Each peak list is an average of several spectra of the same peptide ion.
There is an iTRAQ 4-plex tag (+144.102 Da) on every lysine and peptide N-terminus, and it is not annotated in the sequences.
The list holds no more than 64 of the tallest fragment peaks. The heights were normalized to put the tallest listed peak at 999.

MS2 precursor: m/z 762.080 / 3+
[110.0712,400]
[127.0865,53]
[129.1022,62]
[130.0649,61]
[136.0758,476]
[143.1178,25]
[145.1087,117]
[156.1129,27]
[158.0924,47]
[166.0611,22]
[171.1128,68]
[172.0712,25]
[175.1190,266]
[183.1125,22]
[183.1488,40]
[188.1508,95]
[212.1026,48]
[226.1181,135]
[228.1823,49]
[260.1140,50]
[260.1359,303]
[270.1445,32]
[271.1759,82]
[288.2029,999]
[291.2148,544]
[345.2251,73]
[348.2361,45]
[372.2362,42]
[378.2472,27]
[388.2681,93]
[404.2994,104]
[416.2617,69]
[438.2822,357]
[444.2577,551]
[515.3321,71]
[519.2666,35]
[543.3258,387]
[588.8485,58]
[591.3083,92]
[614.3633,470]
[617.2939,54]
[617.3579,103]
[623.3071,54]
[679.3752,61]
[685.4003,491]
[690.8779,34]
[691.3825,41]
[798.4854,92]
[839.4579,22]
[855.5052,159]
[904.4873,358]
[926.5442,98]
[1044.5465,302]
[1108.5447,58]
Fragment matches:
Imm-H 110.07
Imm-Y 136.08
internal AV-CO 143.12
tag ion 145.11
y1-NH3 158.09
internal AV 171.11
y1 175.12
internal PQ 226.12
b1 260.14
y2-NH3 271.18
y2 288.20
a2 345.23
a3 416.26
b3 444.26
a4 515.33
b4 543.33
b11(2+) 588.85
y10-CH4SO(2+) 591.31
b5 614.36
internal PQYID 617.29
b12(2+) 617.36
y10(2+) 623.31
y5 679.38
b6 685.40
b13(2+) 690.88
b13(2+) isotope 691.38
b7 798.49
b8 855.51
y7 904.49
b9 926.54
y9-CH4SO 1044.55
y9 1108.54
Putative IDs:
- DIAVAAIGALHGM(ox)PQYIDLR: 99%
Modifications: oxidation on M13
Formula: C99[13C]3H166N27[15N]O29S
Theoretical neutral mass: 2283.2167 Da
Explained intensity: 78%
Cleavages seen: 15 of 19

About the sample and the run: Taxonomy: Plasmodium falciparum. MS2 fragmentation method: HCD.